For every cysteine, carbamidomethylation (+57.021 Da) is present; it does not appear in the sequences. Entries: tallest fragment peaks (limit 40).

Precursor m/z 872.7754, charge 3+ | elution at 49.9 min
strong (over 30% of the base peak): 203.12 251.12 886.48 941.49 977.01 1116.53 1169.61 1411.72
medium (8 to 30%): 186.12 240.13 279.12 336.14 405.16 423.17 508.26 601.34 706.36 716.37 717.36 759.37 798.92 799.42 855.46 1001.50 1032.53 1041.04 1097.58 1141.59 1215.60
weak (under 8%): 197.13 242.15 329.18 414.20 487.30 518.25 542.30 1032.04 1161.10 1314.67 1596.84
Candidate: FMGSLQAGDLGKPVVDN[+0.9840]GIDNAQLR - 0.99
Modifications: deamidation on N17
Theoretical neutral mass: 2615.3014 Da
Matched intensity: 88%
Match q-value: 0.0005
Protein match: Ketol-acid reductoisomerase (NADP(+)) (ilvC, Q7MYK9)
Species: Photorhabdus laumondii
Precursor neutral mass: 2615.304 Da
Order not fixed by the main ion series: F1-M2, G8-D9, G11-K12, G18-I19, A22-R25
Peak labels: 186.12 is int(GK), 197.13 is int(PV), 242.15 is int(LQ), 251.12 is a2, 279.12 is b2, 329.18 is int(SLQ), 336.14 is b3, 405.16 is b4-H2O, 414.20 is int(IDNA), 423.17 is b4, 487.30 is y4, 518.25 is b5-H2O, 601.34 is y5, 706.36 is y13(2+), 716.37 is y6, 717.36 is y6+i, 798.92 is y15(2+), 799.42 is y15(2+)+i, 855.46 is y16(2+), 886.48 is y8, 941.49 is y18(2+), 977.01 is y19(2+), 1001.50 is y9, 1032.04 is y20-H2O(2+), 1032.53 is y20-NH3(2+), 1041.04 is y20(2+), 1097.58 is y21(2+), 1116.53 is y10, 1161.10 is y23-NH3(2+), 1169.61 is y23(2+), 1215.60 is y11, 1314.67 is y12, 1411.72 is y13, 1596.84 is y15

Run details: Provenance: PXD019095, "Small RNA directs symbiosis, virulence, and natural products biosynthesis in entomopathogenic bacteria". The biological material was derived from Photorhabdus laumondii. Proteolysis was carried out with trypsin. The mass spectrometer was Q Exactive.